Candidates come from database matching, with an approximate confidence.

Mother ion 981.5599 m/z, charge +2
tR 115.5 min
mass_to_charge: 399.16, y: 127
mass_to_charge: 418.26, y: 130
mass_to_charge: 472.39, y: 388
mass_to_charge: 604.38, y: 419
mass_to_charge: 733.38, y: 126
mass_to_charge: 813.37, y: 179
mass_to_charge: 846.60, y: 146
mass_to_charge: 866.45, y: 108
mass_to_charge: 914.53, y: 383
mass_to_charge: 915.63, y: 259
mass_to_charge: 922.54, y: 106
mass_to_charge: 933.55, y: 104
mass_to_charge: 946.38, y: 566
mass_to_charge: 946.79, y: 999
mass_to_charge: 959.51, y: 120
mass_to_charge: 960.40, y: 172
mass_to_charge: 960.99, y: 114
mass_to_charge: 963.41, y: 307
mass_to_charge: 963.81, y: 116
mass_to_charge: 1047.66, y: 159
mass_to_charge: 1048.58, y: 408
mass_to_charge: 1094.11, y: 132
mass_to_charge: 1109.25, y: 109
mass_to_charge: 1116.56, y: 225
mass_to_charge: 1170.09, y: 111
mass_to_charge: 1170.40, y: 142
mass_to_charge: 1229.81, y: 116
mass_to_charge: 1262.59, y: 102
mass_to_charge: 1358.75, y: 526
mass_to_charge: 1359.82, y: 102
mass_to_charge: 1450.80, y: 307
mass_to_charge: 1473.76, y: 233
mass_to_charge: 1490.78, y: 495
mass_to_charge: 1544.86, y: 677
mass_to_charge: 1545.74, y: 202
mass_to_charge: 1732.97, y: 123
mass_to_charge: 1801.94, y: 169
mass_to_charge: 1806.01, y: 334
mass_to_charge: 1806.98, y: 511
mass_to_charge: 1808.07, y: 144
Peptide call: [TMTpro]-IADQ[Deamidated]ISDTILDALLR
Probability correct: 99%
Close rivals: none in contention
Mods: a TMTpro tag on the N-terminus and deamidation on Q4
Mass error: +2.4 ppm
Intensity explained: 49%
Protein match: S-adenosylmethionine synthase (metK, A0A291Q450)
Marked peaks:
* 1544.86 = y14+
* 1358.75 = y12+
* 1490.78 = b11+
* 604.38 = b3+
* 1048.58 = b7+
* 472.39 = y4+
* 914.53 = y8+
* 915.63 = y8+ isotope
* 1473.76 = y13+
* 1116.56 = y10+
* 1545.74 = y14+ isotope
* 846.60 = b5+
* 418.26 = b1+
* 733.38 = b4+
* 1229.81 = y11+
* 933.55 = b6+
* 1359.82 = y12+ isotope
* 1262.59 = b9+

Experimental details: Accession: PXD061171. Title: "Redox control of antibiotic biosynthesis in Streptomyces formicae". Species: Streptomyces formicae. The sample: material: whole-cell biomass; medium: SFM agar; time: 5 days growth. Enzymatic digestion was performed using trypsin. Spectra from Orbitrap Eclipse, fragmentation method CID. Expect fragment mass errors of up to 0.5 m/z.